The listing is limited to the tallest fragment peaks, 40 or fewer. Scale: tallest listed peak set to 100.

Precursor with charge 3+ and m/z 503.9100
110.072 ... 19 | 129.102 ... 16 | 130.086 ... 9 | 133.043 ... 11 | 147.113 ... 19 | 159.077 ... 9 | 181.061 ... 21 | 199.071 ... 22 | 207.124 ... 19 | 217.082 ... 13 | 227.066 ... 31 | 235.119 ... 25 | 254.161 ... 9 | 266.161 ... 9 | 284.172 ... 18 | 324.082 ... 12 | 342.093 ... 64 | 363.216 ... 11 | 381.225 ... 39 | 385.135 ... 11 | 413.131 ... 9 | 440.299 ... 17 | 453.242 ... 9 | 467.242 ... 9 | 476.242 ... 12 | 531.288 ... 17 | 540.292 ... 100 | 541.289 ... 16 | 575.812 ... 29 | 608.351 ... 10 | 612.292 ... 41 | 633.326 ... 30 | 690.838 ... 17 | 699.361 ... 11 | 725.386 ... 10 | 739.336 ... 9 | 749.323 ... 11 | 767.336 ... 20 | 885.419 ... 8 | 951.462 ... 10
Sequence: EDDAPRTIAC[Carbamidomethyl]PHK
Confidence: 99%
Formula: C62H100N20O22S; Precursor mass error: +2.6 ppm; Intensity explained: 76%; Backbone bonds with an ion: 8 of 12; Source protein: Transcriptional repressor protein YY1 (YY1, P25490); Position in protein: 289-301; Taxon: Homo sapiens
Interpreted peaks: 110.07: imm H; 129.10: y1-H2O; 130.09: y1-NH3; 133.04: imm C(cam); 147.11: y1; 207.12: int. PH-CO; 217.08: a2; 227.07: b2-H2O; 235.12: int. PH; 254.16: int. PR; 266.16: y2-H2O; 284.17: y2; 342.09: b3-H2O; 363.22: y3-H2O; 381.23: y3; 413.13: b4-H2O; 531.29: y9-H2O²⁺; 540.29: y9²⁺; 575.81: y10²⁺; 612.29: y5; 633.33: y11²⁺; 690.84: y12²⁺; 699.36: int. PRTIAC[Carbamidomethyl]; 767.34: b7-H2O; 951.46: b9-H2O

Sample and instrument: The sample comes from Homo sapiens. Sample conditions: strain: U2OS; treatment: hydroxyurea; time: 2 h; extract: His10-SUMO-2 conjugate purification (denaturing). The digesting enzyme was trypsin. Fragmentation by HCD.